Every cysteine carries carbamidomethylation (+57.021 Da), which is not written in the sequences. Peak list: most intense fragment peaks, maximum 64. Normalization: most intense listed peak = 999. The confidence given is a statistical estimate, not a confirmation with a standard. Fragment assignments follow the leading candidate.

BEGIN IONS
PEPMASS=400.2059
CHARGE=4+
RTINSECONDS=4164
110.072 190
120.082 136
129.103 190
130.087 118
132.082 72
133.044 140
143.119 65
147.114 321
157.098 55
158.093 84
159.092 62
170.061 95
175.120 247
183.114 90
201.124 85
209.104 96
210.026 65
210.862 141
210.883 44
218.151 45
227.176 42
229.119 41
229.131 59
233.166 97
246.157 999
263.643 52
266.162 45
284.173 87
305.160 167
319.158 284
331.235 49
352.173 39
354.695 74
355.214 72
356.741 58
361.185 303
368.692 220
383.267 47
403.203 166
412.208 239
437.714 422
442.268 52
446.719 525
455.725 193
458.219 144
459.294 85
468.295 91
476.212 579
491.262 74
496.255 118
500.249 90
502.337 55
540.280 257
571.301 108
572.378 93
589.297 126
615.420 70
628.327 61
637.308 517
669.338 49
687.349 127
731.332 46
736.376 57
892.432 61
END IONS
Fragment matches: 110.07: imm(H), 158.09: y_1-NH3, 175.12: y_1, 201.12: LD-CO internal, 229.12: LD internal, 229.13: y_2-NH3, 246.16: y_2, 319.16: b_5++, 361.19: y_3, 368.69: b_6++, 403.20: b_7-H2O++, 412.21: b_7++, 446.72: b_8-H2O++, 455.73: b_8++, 476.21: y_4, 496.26: b_9-H2O++, 500.25: b_4, 589.30: y_5, 637.31: b_5, 736.38: b_6, 892.43: b_8-H2O
Best candidate: VREDHVSSVLDDAR [0.99]
PTMs: none; Molecular formula: C65H108N22O25; Calculated monoisotopic mass: 1596.7856 Da; Mass error: +5.6 ppm; Share of listed intensity explained: 55%; Bonds covered: 10 of 13; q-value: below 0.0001; From protein: V-type proton ATPase subunit E (Vha26, P54611); Neutral mass: 1596.794 Da

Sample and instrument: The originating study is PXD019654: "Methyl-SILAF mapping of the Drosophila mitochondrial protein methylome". Taxon: Drosophila melanogaster. Proteins were cut into peptides with trypsin. Fragmentation by HCD.